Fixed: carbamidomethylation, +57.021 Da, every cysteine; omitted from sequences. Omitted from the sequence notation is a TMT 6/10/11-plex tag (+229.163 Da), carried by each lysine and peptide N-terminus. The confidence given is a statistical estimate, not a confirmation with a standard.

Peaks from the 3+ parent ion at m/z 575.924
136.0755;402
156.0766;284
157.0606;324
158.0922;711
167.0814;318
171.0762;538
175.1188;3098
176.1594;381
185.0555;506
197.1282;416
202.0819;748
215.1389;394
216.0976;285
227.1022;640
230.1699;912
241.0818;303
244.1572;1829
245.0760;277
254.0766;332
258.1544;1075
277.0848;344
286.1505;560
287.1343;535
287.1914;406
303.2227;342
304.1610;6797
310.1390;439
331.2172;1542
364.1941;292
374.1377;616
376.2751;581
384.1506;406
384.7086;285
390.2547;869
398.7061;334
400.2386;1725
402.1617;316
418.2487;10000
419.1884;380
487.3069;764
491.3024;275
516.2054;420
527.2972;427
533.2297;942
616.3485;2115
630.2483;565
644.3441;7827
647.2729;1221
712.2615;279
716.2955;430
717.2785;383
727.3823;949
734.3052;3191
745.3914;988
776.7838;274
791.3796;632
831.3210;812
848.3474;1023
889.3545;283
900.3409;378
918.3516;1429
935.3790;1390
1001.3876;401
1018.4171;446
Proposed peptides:
* TSPEM[Oxidation]SNSNNDER (confidence 99%)
Mods: oxidation on M5; Molecular formula: C63[13C]4H109N20[15N]O30S; Calculated monoisotopic mass: 1724.7474 Da; Share of listed intensity explained: 80%; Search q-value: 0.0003; Organism: Homo sapiens; Measured neutral mass: 1724.750 Da; Residues whose order the peaks leave open: P3-E4
Peak assignments:
136.0755;402 (?)
156.0766;284 (?)
157.0606;324 (?)
158.0922;711 (y1-NH3)
167.0814;318 (?)
171.0762;538 (?)
175.1188;3098 (y1)
176.1594;381 (?)
185.0555;506 (?)
197.1282;416 (?)
202.0819;748 (int(SN))
215.1389;394 (?)
216.0976;285 (?)
227.1022;640 (int(PE))
230.1699;912 (cleaved tag)
241.0818;303 (?)
244.1572;1829 (?)
245.0760;277 (int(DE))
254.0766;332 (?)
258.1544;1075 (?)
277.0848;344 (int(EM[Oxidation]))
286.1505;560 (y2-H2O)
287.1343;535 (y2-NH3)
287.1914;406 (?)
303.2227;342 (a1)
304.1610;6797 (y2)
310.1390;439 (?)
331.2172;1542 (b1)
364.1941;292 (?)
374.1377;616 (int(PEM[Oxidation]))
376.2751;581 (?)
384.1506;406 (?)
384.7086;285 (?)
390.2547;869 (a2)
398.7061;334 (?)
400.2386;1725 (b2-H2O)
402.1617;316 (y3-NH3)
418.2487;10000 (b2)
419.1884;380 (y3)
487.3069;764 (a3)
491.3024;275 (?)
516.2054;420 (y4-NH3)
527.2972;427 (?)
533.2297;942 (y4)
616.3485;2115 (a4)
630.2483;565 (y5-NH3)
644.3441;7827 (b4)
647.2729;1221 (y5)
712.2615;279 (?)
716.2955;430 (y6-H2O)
717.2785;383 (y6-NH3)
727.3823;949 (b5-CH4SO)
734.3052;3191 (y6)
745.3914;988 (?)
776.7838;274 (?)
791.3796;632 (b5)
831.3210;812 (y7-NH3)
848.3474;1023 (y7)
889.3545;283 (?)
900.3409;378 (?)
918.3516;1429 (y8-NH3)
935.3790;1390 (y8)
1001.3876;401 (?)
1018.4171;446 (y9-CH4SO)

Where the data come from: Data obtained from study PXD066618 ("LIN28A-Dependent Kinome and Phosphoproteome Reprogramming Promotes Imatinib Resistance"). The specimen is from Homo sapiens. Sample details: material: cells; medium: IMDM with GlutaMAX and 10% fetal bovine serum; extract: pSer/pThr phosphopeptides (Ti4+-IMAC). The protease here was trypsin. Fragmentation: HCD; instrument: Q Exactive Plus.